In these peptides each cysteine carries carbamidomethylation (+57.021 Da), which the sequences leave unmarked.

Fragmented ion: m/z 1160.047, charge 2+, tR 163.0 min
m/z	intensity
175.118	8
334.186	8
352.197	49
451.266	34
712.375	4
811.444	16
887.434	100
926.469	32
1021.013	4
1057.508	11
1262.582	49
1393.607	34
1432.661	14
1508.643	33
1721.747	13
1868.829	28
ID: ITHVFNVDMPYDPESYVHR
How sure: 99%
Molecular formula: C105H151N27O31S
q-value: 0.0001
Measured neutral mass: 2318.079 Da
Fragment assignments:
175.118,y1 +R
887.434,y7
1262.582,y10 +PYD
1393.607,y11 +M
1508.643,y12 +D
1721.747,y14 +NV
1868.829,y15 +F
352.197,b3 +ITH
451.266,b4 +V
712.375,b6 +FN
811.444,b7 +V
926.469,b8 +D
1057.508,b9 +M
1432.661,b12 +PYD
334.186,b3-18

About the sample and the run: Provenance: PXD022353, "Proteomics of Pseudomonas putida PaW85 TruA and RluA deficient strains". Sample: Pseudomonas putida KT2440. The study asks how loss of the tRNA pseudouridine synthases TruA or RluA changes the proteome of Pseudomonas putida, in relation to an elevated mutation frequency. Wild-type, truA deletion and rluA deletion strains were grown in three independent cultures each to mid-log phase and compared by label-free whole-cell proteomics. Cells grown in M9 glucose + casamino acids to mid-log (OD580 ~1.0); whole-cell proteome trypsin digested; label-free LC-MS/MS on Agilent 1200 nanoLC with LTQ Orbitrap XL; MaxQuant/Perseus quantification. Sample details: strain: PaW85 (KT2440 isogenic); material: whole cells; genotype: truA deletion; medium: M9 glucose + casamino acids; time: mid-log phase. Proteolytic enzyme: trypsin. Acquired on LTQ Orbitrap XL.